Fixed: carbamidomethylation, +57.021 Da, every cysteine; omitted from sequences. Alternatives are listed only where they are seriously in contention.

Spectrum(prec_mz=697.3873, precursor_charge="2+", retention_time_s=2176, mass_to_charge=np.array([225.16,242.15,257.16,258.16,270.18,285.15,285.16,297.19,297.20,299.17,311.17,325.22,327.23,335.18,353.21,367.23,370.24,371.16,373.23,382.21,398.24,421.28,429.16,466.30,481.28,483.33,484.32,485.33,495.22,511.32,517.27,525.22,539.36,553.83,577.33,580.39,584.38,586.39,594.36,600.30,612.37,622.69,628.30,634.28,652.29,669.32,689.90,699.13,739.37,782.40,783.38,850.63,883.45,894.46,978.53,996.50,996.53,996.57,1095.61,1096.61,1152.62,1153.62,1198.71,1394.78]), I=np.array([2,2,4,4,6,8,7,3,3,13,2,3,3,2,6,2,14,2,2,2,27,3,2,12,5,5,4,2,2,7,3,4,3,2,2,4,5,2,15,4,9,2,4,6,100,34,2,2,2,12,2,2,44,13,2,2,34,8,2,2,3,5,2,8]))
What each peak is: 782.40 y(7), 883.45 y(8) +T, 996.53 y(9) +I, 398.24 b(4), 511.32 b(5) +I, 612.37 b(6) +T, 978.53 y(9)-H2O, 594.36 b(6)-H2O, 370.24 a(4), 483.33 a(5), 584.38 a(6)
Candidate: NLLGITHGAGERR
Est. probability: 0.90
Theoretical neutral mass: 1392.7586 Da; Bonds covered: 3 of 12; Source protein: Uncharacterized protein (CCNA_02436, A0A0H3CC34); Taxon: Caulobacter vibrioides; Observed mass: 1392.760 Da

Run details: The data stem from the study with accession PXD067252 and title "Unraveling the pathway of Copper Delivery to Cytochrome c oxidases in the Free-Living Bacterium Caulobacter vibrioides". Sample from Caulobacter vibrioides NA1000. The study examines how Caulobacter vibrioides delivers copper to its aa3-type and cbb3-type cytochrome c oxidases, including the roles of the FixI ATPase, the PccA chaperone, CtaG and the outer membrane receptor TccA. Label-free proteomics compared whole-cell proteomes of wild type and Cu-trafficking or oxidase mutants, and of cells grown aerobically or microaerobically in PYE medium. Recorded for this sample: strain: NA1000; material: whole cells. The enzyme used for digestion was trypsin. Data acquired on timsTOF Pro.